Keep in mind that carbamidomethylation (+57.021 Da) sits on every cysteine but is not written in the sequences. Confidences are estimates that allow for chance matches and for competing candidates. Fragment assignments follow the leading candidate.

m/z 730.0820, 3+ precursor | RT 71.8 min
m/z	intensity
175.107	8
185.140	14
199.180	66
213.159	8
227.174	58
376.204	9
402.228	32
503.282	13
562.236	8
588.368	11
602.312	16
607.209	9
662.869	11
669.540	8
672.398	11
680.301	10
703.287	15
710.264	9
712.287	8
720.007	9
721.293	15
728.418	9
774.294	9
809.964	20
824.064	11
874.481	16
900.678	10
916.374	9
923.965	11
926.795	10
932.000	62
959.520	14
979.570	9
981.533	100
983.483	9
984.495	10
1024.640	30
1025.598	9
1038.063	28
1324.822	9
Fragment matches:
402.228 y4
503.282 y5
1024.640 y10
1324.822 y13
809.964 y15++
874.481 y16++
932.000 y17++
981.533 y18++
1038.063 y19++
227.174 b2
199.180 a2
213.159 int. LV
Proposed peptide: LLVDEYMTAKPVLLVTPTGK 0.90
Theoretical neutral mass: 2187.2225 Da; Mass error: +0.8 ppm; Explained intensity: 60%; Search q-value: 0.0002; Protein's organism: Toxoplasma gondii; Measured neutral mass: 2187.224 Da

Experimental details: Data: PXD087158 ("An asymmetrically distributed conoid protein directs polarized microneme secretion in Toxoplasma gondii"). This one is from Toxoplasma gondii ME49. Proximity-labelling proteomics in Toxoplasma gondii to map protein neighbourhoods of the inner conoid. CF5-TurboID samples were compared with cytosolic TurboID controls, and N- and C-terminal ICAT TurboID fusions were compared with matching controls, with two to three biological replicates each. Sample details: extract: streptavidin enrichment of biotinylated proteins, in-gel tryptic digest. The digestion used trypsin.